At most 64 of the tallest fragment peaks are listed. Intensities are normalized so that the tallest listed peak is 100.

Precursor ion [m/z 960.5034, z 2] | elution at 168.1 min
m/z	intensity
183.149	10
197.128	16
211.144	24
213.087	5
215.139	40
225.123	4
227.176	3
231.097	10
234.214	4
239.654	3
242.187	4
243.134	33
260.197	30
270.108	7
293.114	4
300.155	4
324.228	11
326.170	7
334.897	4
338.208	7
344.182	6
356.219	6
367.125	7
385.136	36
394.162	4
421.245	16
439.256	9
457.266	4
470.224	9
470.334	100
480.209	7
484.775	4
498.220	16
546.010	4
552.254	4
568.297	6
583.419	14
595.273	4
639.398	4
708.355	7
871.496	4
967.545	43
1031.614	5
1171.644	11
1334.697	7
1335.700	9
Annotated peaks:
260.197,y2 +IK
470.334,y4 +PI
583.419,y5 +I
967.545,y9
1171.644,y11 +GF
1334.697,y12 +Y
243.134,b2 +EL
356.219,b3 +L
457.266,b4 +T
242.187,y2-H2O
225.123,b2-H2O
338.208,b3-H2O
439.256,b4-H2O
568.297,b5-H2O
215.139,a2
183.149,IP-CO internal
211.144,IP internal
213.087,TE-H2O internal
227.176,LL internal
231.097,TE internal
270.108,PGD internal
293.114,EY internal
324.228,IPI internal
326.170,DIP internal
344.182,LTE internal
385.136,PGDD internal
394.162,TEY internal
498.220,PGDDI internal
595.273,PGDDIP internal
1335.700,y12 M+1
Putative peptide: ELLTEYGFPGDDIPIIK (prob. 0.99)
Chemical formula: C90H138N18O28
Theoretical neutral mass: 1918.9928 Da
Error: -0.3 ppm
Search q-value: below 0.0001
Source protein: Elongation factor Tu (tuf, Q8KAH0)
Residues: 155-171
Protein's organism: Chlorobaculum tepidum
Measured neutral mass: 1918.992 Da
Residues whose order the peaks leave open: E1-L2, G7-F8, P9-D12, P14-I15, I16-K17

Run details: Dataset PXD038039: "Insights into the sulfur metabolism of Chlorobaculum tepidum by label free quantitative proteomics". This one is from Chlorobaculum tepidum TLS. Sample conditions: material: whole cell lysate; time: 20 hours post incubation. Peptides were produced with trypsin as the protease. Peptide fragmentation: HCD.